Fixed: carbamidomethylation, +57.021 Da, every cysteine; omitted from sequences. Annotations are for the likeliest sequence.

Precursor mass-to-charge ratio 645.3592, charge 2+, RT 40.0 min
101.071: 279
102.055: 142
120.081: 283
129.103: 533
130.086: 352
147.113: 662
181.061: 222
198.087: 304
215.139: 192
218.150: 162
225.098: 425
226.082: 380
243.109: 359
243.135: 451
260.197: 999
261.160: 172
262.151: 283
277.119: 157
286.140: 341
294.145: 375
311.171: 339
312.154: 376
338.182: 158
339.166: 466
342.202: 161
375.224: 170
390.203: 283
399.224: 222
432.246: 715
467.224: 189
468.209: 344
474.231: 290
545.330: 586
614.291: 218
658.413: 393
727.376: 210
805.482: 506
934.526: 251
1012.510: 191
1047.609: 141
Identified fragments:
a1	101.071
imm E	102.055
imm F	120.081
y1-H2O	129.103
y1-NH3	130.086
y1	147.113
internal-LE-CO	215.139
b2-H2O	225.098
b2-NH3	226.082
b2	243.109
internal-LE	243.135
y2	260.197
internal-FL	261.160
internal-EF	277.119
internal-IGD	286.140
b3-H2O	338.182
b3-NH3	339.166
y3	375.224
internal-LEF	390.203
internal-LIGD	399.224
y4	432.246
b4-H2O	467.224
b4-NH3	468.209
y5	545.330
b5-H2O	614.291
y6	658.413
b6-H2O	727.376
y7	805.482
y8	934.526
b9-H2O	1012.510
y9	1047.609
Best match: QNLEFLIGDLK
ID confidence: high
Modified residues: none; Molecular formula: C59H96N14O18; Mass error: +0.9 ppm; Share of listed intensity explained: 81%; Precursor neutral mass: 1288.704 Da; Residues whose order the peaks leave open: Q1-N2

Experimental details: Origin (species): Methylomonas sp. Sample conditions: strain: DH-1; material: cells; medium: nitrate mineral salts medium with 20% methane. Digestion of the proteins employed trypsin. Data were collected with HCD fragmentation on Q Exactive Plus.